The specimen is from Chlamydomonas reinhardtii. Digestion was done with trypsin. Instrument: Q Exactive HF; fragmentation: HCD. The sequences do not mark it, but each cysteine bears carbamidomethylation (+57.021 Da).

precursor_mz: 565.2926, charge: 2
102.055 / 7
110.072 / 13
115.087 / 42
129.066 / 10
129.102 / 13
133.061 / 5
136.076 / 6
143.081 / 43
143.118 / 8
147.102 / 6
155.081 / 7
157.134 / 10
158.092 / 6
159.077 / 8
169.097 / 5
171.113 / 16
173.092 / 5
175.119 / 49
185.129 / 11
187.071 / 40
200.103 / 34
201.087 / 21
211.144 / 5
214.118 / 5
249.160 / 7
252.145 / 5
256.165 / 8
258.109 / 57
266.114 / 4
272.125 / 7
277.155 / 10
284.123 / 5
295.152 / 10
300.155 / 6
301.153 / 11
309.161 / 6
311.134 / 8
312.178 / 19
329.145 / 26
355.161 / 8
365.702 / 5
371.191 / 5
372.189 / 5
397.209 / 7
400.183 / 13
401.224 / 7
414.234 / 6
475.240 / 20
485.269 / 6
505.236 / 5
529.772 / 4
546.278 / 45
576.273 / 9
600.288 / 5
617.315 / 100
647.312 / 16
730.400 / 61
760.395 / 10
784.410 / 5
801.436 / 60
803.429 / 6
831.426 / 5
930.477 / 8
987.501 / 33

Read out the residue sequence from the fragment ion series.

The 2+ precursor ion, m/z 565.2926, has neutral mass 1128.571 Da.

y ladder, read from the C-terminal end, beginning with water plus a proton (19.018):
y1 175.119: +156.101 = R
y2 312.178: +137.059 = H
y3 475.240: +163.062 = Y
y4 546.278: +71.038 = A
y5 617.315: +71.037 = A
y6 730.400: +113.085 = L/I
y7 801.436: +71.036 = A
y8 930.477: +129.041 = E
y9 987.501: +57.024 = G
The last y ion falls 142.08 short of MH+, which corresponds to perhaps A + A

The b ions, taken from the N-terminus, build up from a proton (1.007):
b2 143.081: +142.074 = perhaps A + A
b3 200.103: +57.022 = G
b4 329.145: +129.042 = E
b5 400.183: +71.038 = A

From these steps alone: (142.074 Da)GEALAAYHR. L is written for L/I.

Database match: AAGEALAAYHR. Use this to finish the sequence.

AA accounts for the 142.074 gap (calc. 142.074).
Its calculated mass is 1128.568 Da, and the precursor gives 1128.571.

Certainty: secure, 99%
Peak labels: 175.119 y1; 312.178 y2; 475.240 y3; 546.278 y4; 617.315 y5; 309.161 y5²⁺; 730.400 y6; 365.702 y6²⁺; 801.436 y7; 401.224 y7²⁺; 930.477 y8; 987.501 y9; 529.772 y10²⁺; 143.081 b2; 200.103 b3; 329.145 b4; 400.183 b5; 158.092 y1-NH3; 295.152 y2-NH3; 600.288 y5-NH3; 784.410 y7-NH3; 311.134 b4-H2O; 115.087 a2; 301.153 a4; 372.189 a5; 129.066 int. AG; 157.134 int. AL-CO; 159.077 int. GE-CO; 173.092 int. EA-CO; 185.129 int. AL; 187.071 int. GE; 201.087 int. EA; 256.165 int. ALA; 258.109 int. AGE; 371.191 int. GEAL; 102.055 immonium E; 110.072 immonium H; 136.076 immonium Y